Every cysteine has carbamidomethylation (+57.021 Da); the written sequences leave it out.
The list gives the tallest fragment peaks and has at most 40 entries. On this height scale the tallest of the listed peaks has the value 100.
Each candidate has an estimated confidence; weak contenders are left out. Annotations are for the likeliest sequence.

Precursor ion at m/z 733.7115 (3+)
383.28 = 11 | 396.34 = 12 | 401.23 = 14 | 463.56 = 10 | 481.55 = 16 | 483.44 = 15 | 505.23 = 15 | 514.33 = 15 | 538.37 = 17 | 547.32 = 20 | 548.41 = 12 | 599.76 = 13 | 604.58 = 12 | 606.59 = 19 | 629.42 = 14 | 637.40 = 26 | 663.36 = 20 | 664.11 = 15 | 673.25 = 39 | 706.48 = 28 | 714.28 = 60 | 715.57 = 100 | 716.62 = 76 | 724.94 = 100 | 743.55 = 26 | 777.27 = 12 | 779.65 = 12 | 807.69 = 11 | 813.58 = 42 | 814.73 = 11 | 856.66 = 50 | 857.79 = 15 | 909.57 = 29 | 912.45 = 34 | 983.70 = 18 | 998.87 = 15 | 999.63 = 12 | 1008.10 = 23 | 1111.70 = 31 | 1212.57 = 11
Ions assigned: 383.28: y3-H2O; 401.23: y3; 514.33: y4; 629.42: y5; 743.55: y6; 777.27: y13 2+ or b14-H2O 2+; 856.66: y7; 857.79: y7 M+1; 909.57: b8; 1008.10: y17 2+ or b18 2+; 1111.70: b10-H2O
Top candidate: ALALDYVYGYTIINDITDR(+10)
Probability: 90%
Modifications: a heavy SILAC label on R19 | Formula: C94[13C]6H153N19[15N]4O32 | Theoretical neutral mass: 2198.1135 Da | Precursor mass error: -0.4 ppm | Backbone bonds with an ion: 6 of 18 | Taxon: Staphylococcus aureus | Observed mass: 2198.113 Da

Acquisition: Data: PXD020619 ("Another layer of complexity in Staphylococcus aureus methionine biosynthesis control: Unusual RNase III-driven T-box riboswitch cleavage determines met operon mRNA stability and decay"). The material is from Staphylococcus aureus subsp. aureus str. Newman. Sample details: strain: Newman; material: cells; medium: chemically defined medium without methionine; treatment: methionine addition after methionine deprivation; dose: 10 mM methionine. Digest: trypsin. Low-resolution MS/MS; allow 0.5 m/z on fragment masses.